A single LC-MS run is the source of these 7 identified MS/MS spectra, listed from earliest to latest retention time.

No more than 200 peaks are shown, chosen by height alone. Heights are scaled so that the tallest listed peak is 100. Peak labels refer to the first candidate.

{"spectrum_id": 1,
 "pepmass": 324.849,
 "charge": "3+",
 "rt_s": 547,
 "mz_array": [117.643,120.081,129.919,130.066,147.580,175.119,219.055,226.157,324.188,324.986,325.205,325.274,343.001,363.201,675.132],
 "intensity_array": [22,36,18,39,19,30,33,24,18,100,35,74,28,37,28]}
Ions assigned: 175.12 = y1, 363.20 = y3, 226.16 = b2
Top hit: KPWTPSTR
Confidence: 90%
Modifications: none; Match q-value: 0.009; Protein: NADH kinase POS5, mitochondrial (POS5, Q06892)

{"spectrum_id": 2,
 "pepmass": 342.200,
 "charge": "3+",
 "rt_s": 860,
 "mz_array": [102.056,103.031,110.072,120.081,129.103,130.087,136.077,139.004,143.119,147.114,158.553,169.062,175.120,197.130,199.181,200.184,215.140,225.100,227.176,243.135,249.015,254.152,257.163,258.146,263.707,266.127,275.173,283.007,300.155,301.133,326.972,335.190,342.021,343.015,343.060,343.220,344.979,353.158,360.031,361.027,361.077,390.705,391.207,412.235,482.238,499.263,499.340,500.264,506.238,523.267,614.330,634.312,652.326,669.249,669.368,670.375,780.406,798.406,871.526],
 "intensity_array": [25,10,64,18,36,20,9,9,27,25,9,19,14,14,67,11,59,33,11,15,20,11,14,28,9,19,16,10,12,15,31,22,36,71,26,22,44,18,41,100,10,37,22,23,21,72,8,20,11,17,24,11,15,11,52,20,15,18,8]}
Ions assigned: 147.11 = y1, 275.17 = y2, 412.24 = y3, 499.26 = y4, 669.37 = y6, 335.19 = y6++, 798.41 = y7, 227.18 = b2, 129.10 = y1-H2O, 130.09 = y1-NH3, 257.16 = y2-H2O, 258.15 = y2-NH3, 482.24 = y4-NH3, 780.41 = y7-H2O, 390.71 = y7-H2O++, 199.18 = a2, 300.16 = internal-LEG, 353.16 = internal-SHQ, 102.06 = immonium E, 110.07 = immonium H, 200.18 = a2 M+1, 391.21 = y7-H2O++ M+1, 500.26 = y4 M+1, 670.38 = y6 M+1
Top hit: LLEGISHQK
Confidence: 99%
Modifications: none; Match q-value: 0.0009; Protein: Glutamyl-tRNA(Gln) amidotransferase subunit F, mitochondrial (GTF1, P53260)

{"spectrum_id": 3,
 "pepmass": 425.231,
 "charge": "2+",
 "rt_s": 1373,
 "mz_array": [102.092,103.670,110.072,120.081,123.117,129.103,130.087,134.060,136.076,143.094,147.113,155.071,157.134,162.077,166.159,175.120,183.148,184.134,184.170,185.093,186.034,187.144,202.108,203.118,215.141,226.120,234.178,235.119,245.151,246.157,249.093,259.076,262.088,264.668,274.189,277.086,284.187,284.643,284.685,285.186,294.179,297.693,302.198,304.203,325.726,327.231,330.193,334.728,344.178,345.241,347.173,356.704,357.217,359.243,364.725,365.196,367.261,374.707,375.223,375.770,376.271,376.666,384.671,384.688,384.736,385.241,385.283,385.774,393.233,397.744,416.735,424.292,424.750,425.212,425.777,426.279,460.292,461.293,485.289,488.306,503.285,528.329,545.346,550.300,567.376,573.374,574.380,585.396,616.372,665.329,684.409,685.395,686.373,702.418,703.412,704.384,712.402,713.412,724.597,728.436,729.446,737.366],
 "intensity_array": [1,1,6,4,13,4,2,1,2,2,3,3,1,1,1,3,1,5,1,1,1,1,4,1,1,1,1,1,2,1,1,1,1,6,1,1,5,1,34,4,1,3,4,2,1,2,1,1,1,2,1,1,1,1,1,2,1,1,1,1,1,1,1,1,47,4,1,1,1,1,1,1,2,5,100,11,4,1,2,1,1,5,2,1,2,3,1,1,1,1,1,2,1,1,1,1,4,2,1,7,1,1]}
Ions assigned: 175.12 = y1, 246.16 = y2, 359.24 = y3, 460.29 = y4, 573.37 = y5, 702.42 = y6, 277.09 = b2, 684.41 = y6-H2O, 685.40 = y6-NH3, 259.08 = b2-H2O, 249.09 = a2, 393.23 = prec-CH4SO++, 461.29 = y4 M+1, 574.38 = y5 M+1
Top hit: M(ox)ELTLAR
Confidence: 90%
Modifications: oxidation on M1; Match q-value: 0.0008; Protein: Protein TOM71 (TOM71, P38825)

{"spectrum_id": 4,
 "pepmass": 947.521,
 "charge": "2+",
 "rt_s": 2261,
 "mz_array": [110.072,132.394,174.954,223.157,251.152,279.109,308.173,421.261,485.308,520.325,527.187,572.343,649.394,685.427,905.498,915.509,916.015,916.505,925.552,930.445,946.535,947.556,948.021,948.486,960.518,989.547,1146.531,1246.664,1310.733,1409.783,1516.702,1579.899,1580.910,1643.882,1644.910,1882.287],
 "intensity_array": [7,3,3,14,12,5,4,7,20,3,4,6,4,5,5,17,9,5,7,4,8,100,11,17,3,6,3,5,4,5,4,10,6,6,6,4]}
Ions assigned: 989.55 = y9, 1246.66 = y11, 1643.88 = y15, 251.15 = b2, 308.17 = b3, 421.26 = b4, 520.33 = b5, 905.50 = b8, 925.55 = y9-CH4SO, 1409.78 = y13-CH4SO, 1579.90 = y15-CH4SO, 223.16 = a2, 110.07 = immonium H, 1580.91 = y15-CH4SO M+1
Top hit: HIGIVQQEPVLM(ox)SGTIR
Confidence: 90%
Modifications: oxidation on M12; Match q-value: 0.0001; Protein: ATP-dependent permease MDL2, mitochondrial (MDL2, P33311)

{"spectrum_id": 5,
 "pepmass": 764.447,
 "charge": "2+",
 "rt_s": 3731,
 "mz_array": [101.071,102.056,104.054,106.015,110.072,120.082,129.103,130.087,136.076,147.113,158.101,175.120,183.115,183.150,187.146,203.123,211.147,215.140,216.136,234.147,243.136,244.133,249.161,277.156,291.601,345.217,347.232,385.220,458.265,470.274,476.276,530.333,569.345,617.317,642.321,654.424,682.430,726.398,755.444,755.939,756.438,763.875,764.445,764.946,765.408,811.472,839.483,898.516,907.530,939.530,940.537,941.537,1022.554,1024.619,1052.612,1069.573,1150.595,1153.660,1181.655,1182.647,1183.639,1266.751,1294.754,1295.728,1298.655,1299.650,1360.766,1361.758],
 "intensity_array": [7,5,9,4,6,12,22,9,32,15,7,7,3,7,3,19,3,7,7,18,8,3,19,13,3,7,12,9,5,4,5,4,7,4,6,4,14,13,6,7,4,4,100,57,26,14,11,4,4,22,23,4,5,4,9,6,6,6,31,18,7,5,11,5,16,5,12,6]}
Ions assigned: 147.11 = y1, 234.15 = y2, 347.23 = y3, 476.28 = y4, 385.22 = b3, 569.35 = b5, 682.43 = b6, 811.47 = b7, 939.53 = b8, 470.27 = b8++, 1052.61 = b9, 1181.66 = b10, 1294.75 = b11, 129.10 = y1-H2O, 130.09 = y1-NH3, 216.14 = y2-H2O, 458.27 = y4-H2O, 1024.62 = a9, 1153.66 = a10, 1266.75 = a11, 755.44 = prec-H2O++, 755.94 = prec-NH3++, 764.45 = prec++, 101.07 = immonium Q, 102.06 = immonium E, 756.44 = prec-NH3++ M+1, 764.95 = prec++ M+1, 940.54 = b8 M+1, 941.54 = b8 M+2
Top hit: RIDAIIEQLELSK
Confidence: 99%
Modifications: none; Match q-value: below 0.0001; Protein: Presequence protease, mitochondrial (CYM1, P32898)

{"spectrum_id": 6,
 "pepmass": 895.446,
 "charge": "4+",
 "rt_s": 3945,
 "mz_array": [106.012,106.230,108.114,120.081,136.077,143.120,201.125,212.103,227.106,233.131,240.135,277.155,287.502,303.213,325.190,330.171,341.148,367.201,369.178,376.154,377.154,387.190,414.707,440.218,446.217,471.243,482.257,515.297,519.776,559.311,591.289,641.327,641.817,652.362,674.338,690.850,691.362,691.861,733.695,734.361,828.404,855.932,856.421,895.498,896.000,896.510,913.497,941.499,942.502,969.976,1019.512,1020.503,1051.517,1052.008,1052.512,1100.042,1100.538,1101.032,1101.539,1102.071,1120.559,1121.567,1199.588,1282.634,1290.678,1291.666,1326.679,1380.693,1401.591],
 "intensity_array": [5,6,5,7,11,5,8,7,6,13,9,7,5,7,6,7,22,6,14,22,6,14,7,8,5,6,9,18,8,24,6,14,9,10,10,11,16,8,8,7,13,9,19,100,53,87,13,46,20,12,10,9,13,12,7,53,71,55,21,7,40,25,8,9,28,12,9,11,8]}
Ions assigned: 303.21 = y2, 515.30 = y4, 652.36 = y5, 1019.51 = y8, 1120.56 = y9, 855.93 = y14++, 969.98 = y16++, 1051.52 = y17++, 1100.04 = y18++, 733.70 = y18+++, 828.40 = b7, 414.71 = b7++, 941.50 = b8, 471.24 = b8++, 519.78 = b9++, 641.33 = b11++, 1380.69 = b12, 690.85 = b12++, 913.50 = a8, 201.13 = internal-VT, 227.11 = internal-PE, 341.15 = internal-PEN, 376.15 = internal-PYD, 440.22 = internal-PENV, 120.08 = immonium F, 136.08 = immonium Y, 377.15 = internal-PYD M+1, 942.50 = b8 M+1, 1100.54 = y18++ M+1, 1101.03 = y18++ M+2, 1101.54 = y18++ M+3, 1121.57 = y9 M+1
Top hit: NAERPLM(ox)LPENVPYDITFENVTFGYHPDRK
Confidence: 90%
Modifications: oxidation on M7; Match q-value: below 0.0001; Protein: Iron-sulfur clusters transporter ATM1, mitochondrial (ATM1, P40416)

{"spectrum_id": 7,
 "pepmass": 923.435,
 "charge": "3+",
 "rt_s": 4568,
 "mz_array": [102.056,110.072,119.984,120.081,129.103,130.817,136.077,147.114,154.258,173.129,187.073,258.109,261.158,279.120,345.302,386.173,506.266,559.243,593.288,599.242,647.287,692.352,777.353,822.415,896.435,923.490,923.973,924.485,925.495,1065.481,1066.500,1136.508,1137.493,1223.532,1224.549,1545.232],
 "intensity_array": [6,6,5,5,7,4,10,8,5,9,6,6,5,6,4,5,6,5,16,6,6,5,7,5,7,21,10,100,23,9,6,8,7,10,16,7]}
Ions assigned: 147.11 = y1, 261.16 = y2, 506.27 = y5, 593.29 = y6, 692.35 = y7, 1065.48 = y10, 1136.51 = y11, 1223.53 = y12, 559.24 = b5, 129.10 = y1-H2O, 173.13 = a2, 258.11 = internal-EAG, 386.17 = internal-AGEQ, 102.06 = immonium E, 120.08 = immonium F
Top hit: SLNEDVFLEAGEQLSADEEVSSSANK
Confidence: 90%
Modifications: none; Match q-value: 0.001; Protein: Mitochondrial translation factor 2 (MTF2, P10849)

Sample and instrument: Material from Saccharomyces cerevisiae was analysed. Recorded for this sample: material: mitochondria; genotype: fmp40 deletion; method: Orbitrap Exploris 480, DDA positive mode. Cleavage enzyme: trypsin. Spectra were acquired by HCD fragmentation.